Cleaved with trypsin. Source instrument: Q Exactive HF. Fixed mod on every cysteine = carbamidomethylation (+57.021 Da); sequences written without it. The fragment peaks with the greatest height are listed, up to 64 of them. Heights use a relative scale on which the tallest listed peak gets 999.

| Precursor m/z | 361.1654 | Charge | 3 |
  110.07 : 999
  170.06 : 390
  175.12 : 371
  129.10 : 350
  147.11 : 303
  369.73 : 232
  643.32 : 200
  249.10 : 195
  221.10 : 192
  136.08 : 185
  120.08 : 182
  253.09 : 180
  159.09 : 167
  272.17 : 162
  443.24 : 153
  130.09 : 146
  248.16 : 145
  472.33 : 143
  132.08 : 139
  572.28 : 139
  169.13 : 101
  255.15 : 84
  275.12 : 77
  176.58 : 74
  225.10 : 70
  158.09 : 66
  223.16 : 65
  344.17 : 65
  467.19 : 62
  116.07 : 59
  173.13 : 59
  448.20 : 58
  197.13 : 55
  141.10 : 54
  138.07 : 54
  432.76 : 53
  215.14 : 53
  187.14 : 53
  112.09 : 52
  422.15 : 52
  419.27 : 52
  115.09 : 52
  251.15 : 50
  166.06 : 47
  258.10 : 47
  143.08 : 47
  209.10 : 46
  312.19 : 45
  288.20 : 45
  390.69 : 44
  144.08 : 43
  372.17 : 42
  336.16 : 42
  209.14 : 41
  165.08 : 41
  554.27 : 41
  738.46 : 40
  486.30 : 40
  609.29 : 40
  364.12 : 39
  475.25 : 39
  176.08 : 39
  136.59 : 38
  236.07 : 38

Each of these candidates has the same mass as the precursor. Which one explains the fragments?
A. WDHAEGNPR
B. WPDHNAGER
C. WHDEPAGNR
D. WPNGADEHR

A, which is WDHAEGNPR.

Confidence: 99%
Matched peaks:
- imm(H), 110.07
- imm(R-NH3), 112.09
- y2++, 136.59
- y1-NH3, 158.09
- imm(W), 159.09
- y1, 175.12
- y2-NH3, 255.15
- y2, 272.17
- y7++, 390.69
- y4, 443.24
- y8++, 448.20
- y5-H2O, 554.27
- y5, 572.28
- y6, 643.32